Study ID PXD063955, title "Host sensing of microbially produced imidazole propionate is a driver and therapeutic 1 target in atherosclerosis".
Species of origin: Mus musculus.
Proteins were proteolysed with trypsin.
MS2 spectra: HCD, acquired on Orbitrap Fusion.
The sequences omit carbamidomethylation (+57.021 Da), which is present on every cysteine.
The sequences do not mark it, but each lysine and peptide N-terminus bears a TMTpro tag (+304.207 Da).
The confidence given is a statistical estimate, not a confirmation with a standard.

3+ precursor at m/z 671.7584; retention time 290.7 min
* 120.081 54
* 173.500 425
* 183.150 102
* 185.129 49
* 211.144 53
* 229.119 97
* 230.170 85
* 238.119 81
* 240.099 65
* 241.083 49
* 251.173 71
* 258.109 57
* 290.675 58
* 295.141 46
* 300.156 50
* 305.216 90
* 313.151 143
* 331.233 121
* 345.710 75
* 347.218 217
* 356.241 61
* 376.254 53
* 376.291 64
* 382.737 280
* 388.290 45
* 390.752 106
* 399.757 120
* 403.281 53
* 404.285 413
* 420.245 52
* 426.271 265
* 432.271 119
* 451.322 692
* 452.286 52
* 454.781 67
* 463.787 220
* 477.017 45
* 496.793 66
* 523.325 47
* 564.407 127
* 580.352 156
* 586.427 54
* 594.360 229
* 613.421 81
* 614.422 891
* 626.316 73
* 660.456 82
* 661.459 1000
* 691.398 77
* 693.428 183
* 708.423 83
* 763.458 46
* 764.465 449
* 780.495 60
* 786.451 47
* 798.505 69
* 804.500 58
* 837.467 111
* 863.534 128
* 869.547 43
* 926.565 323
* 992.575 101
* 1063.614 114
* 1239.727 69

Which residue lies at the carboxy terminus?
Lysine, symbol K.

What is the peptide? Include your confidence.
VPLPSAGVVDIPIK, near certain

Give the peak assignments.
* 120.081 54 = ?
* 173.500 425 = ?
* 183.150 102 = internal PL-CO
* 185.129 49 = ?
* 211.144 53 = internal PL
* 229.119 97 = internal DI
* 230.170 85 = ?
* 238.119 81 = ?
* 240.099 65 = ?
* 241.083 49 = ?
* 251.173 71 = ?
* 258.109 57 = ?
* 290.675 58 = ?
* 295.141 46 = ?
* 300.156 50 = ?
* 305.216 90 = whole tag
* 313.151 143 = internal PSAG
* 331.233 121 = y3²⁺
* 345.710 75 = ?
* 347.218 217 = ?
* 356.241 61 = ?
* 376.254 53 = ?
* 376.291 64 = a1
* 382.737 280 = ?
* 388.290 45 = ?
* 390.752 106 = ?
* 399.757 120 = ?
* 403.281 53 = ?
* 404.285 413 = b1
* 420.245 52 = ?
* 426.271 265 = ?
* 432.271 119 = ?
* 451.322 692 = y1
* 452.286 52 = ?
* 454.781 67 = ?
* 463.787 220 = ?
* 477.017 45 = ?
* 496.793 66 = ?
* 523.325 47 = ?
* 564.407 127 = y2
* 580.352 156 = ?
* 586.427 54 = a3
* 594.360 229 = ?
* 613.421 81 = ?
* 614.422 891 = b3
* 626.316 73 = ?
* 660.456 82 = ?
* 661.459 1000 = y3
* 691.398 77 = ?
* 693.428 183 = ?
* 708.423 83 = ?
* 763.458 46 = ?
* 764.465 449 = ?
* 780.495 60 = b5-H2O
* 786.451 47 = ?
* 798.505 69 = b5
* 804.500 58 = ?
* 837.467 111 = ?
* 863.534 128 = ?
* 869.547 43 = b6
* 926.565 323 = b7
* 992.575 101 = ?
* 1063.614 114 = ?
* 1239.727 69 = b10